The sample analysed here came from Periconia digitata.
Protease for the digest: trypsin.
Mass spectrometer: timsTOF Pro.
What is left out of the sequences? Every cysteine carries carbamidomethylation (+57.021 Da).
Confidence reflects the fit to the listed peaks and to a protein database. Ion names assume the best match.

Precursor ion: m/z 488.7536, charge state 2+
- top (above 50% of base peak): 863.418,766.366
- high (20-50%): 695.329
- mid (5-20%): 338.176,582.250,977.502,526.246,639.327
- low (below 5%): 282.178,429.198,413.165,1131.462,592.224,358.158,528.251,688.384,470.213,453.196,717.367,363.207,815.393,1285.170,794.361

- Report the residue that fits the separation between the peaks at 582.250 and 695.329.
  The gap equals 113.079 and corresponds to leucine or isoleucine (L/I), which has a residue mass of 113.084.

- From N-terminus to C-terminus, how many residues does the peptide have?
  Residue count: 8.

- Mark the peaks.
  - 338.176: y2 +YR
- 582.250: y4 +ED
- 695.329: y5 +I
- 766.366: y6 +A
- 863.418: y7 +P
- 282.178: b3 +IPA
- 639.327: b6 +IED
- 358.158: int(IED)
- 526.246: int(PAIED)

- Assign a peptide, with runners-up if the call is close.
  IPAIEDYR
Posterior probability: 99%

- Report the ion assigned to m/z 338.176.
  The ion y2 gives the peak at m/z 338.176; it corresponds to the last 2 residues (YR), charge 1+.